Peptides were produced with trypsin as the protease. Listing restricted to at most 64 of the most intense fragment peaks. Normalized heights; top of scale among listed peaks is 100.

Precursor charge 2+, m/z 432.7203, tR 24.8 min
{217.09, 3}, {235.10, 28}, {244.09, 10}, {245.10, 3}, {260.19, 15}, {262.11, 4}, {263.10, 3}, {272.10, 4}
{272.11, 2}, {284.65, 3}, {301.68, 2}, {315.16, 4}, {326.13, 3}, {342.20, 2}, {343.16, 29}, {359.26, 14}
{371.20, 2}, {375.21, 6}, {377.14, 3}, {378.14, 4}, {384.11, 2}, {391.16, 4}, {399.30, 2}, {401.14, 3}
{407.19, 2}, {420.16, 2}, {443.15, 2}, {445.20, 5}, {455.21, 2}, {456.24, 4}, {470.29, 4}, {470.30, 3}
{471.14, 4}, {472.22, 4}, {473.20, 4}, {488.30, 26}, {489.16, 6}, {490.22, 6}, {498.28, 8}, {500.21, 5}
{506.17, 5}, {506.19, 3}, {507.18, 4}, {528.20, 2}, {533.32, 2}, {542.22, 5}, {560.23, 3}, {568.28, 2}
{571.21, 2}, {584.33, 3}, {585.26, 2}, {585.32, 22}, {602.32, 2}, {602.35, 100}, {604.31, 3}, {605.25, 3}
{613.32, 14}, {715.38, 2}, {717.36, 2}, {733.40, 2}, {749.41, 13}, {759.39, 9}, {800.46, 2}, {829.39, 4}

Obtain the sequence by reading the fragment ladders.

The precursor ion at m/z 432.7203 carries charge 2+, so its neutral mass is 863.426 Da.

Take water plus a proton (19.018) as the start and read the y series from the C-terminus:
y2 260.19: +241.17 = a gap that could be K + L/I
y3 359.26: +99.07 = V
y4 488.30: +129.04 = E
y5 602.35: +114.05 = N
y6 749.41: +147.06 = F
Remaining mass between the last y ion and MH+: 115.02 = D

b ions: N-terminus first, starting mass one proton (1.007):
b2 263.10: +262.09 = a gap that could be D + F, or M + M
b3 377.14: +114.04 = N
b5 605.25: +228.11 = a gap that could be D + L/I, or E + V, or M + P
From the final b ion to the full peptide (MH+, water subtracted): 241.17 = a gap that could be K + L/I

Partial sequence: DFNEV{241.17}.

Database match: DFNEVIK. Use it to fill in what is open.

IK weighs 241.179, for the gap of 241.17.
Peptide mass: 863.439 Da (calculated).

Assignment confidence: 95%
Peak identities: 235.10 a2, 244.09 int NE, 260.19 y2, 263.10 b2, 301.68 y5++, 342.20 int EVI, 343.16 int NEV, 359.26 y3, 375.21 y6++, 377.14 b3, 391.16 int FNE, 456.24 int NEVI, 470.29 y4-H2O, 488.30 y4, 489.16 b4-NH3, 584.33 y5-H2O, 585.32 y5-NH3, 602.35 y5, 605.25 b5, 749.41 y6